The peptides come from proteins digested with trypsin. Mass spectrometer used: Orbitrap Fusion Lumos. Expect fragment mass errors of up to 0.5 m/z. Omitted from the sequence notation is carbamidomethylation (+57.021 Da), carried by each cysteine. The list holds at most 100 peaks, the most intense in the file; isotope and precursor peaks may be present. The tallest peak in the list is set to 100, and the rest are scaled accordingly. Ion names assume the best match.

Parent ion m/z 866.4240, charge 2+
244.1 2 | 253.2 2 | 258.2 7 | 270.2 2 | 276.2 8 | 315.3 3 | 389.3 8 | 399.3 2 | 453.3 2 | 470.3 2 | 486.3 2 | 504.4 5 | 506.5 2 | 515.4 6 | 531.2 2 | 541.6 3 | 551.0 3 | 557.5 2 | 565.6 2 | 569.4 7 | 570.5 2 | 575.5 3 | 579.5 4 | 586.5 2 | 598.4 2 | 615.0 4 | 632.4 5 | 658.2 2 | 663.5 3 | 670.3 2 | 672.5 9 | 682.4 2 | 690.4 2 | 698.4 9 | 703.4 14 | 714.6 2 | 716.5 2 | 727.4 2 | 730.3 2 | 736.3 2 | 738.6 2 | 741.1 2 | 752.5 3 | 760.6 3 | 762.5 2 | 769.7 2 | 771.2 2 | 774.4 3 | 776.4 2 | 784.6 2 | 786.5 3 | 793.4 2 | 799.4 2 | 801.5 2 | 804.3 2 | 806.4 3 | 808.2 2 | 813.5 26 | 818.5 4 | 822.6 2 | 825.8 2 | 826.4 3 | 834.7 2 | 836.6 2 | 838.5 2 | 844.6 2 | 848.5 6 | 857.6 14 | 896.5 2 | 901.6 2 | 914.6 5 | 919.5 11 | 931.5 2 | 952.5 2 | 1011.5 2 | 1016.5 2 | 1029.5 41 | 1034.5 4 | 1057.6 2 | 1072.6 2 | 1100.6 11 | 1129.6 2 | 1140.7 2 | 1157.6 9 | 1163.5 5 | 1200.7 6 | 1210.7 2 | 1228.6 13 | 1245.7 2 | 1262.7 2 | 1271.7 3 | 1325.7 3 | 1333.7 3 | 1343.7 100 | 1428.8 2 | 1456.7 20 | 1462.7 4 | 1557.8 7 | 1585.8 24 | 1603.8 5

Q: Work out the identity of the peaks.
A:
y2: 276.2
y3: 389.3
y4: 504.4
y5: 575.5
y6: 632.4
y7: 703.4
y8: 818.5
y9: 919.5
y10: 1034.5
y11: 1163.5
y12: 1262.7
y13: 1333.7
y14: 1462.7
b4: 470.3
b5: 569.4
b6: 698.4
b7: 813.5
b8: 914.6
b9: 1029.5
b10: 1100.6
b11: 1157.6
b12: 1228.6
b13: 1343.7
b13++: 672.5
b14: 1456.7
b15: 1585.8
y2-H2O: 258.2
y8-NH3: 801.5
b2-NH3: 253.2
b9-H2O: 1011.5
b13-H2O: 1325.7
a10: 1072.6
a11: 1129.6
a12: 1200.7
a14: 1428.8
a15: 1557.8
p-H2O++: 857.6
b5 iso1: 570.5

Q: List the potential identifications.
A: LREAVEDTDAGADIEK
How sure: 99%

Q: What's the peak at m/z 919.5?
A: Identity of m/z 919.5: y9 - the last 9 residues (TDAGADIEK), charge 1+.